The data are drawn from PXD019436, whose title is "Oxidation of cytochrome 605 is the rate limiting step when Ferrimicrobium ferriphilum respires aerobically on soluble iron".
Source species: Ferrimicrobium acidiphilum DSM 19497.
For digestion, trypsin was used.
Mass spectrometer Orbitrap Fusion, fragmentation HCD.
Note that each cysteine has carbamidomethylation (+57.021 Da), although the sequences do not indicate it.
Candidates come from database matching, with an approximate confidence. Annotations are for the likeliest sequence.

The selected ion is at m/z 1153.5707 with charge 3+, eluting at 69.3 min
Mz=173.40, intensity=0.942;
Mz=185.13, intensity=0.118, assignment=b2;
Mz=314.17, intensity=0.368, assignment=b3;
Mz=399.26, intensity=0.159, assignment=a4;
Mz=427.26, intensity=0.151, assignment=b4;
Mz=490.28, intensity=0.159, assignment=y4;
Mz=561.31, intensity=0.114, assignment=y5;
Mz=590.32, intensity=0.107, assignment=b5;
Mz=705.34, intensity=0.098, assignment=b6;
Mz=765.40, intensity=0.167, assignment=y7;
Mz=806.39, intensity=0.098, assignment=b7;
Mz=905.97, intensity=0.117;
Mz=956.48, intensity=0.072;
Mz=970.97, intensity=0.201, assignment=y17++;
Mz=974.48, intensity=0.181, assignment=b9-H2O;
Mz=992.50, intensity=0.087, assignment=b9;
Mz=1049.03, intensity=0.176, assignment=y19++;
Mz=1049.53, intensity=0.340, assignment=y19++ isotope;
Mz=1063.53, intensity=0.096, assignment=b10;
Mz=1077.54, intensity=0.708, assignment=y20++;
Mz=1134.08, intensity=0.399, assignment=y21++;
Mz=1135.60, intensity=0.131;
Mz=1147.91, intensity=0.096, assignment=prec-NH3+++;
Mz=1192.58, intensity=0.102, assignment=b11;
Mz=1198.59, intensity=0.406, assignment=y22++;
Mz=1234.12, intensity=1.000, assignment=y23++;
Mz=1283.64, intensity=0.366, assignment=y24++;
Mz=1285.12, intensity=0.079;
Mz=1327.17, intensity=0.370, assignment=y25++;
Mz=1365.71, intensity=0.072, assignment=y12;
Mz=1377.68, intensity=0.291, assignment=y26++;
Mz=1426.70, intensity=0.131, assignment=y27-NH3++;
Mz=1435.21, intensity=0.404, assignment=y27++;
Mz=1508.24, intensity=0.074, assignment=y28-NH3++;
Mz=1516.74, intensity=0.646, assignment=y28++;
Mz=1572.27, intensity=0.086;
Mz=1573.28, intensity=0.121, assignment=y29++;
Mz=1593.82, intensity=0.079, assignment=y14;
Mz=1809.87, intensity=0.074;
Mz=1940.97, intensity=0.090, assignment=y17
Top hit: LAEIYDTSVAELGGVMSEDLTEELKGFAPAFR
Confidence: 0.99
PTMs: none | Elemental formula: C154H240N36O52S | Precursor mass error: -1.7 ppm | Explained intensity: 84% | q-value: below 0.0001 | Organism: Ferrimicrobium acidiphilum | Order not shown by the fragments: L1-A2, G14-V15, M16-E18, D19-L20, T21-K25, G26-F27, P29-R32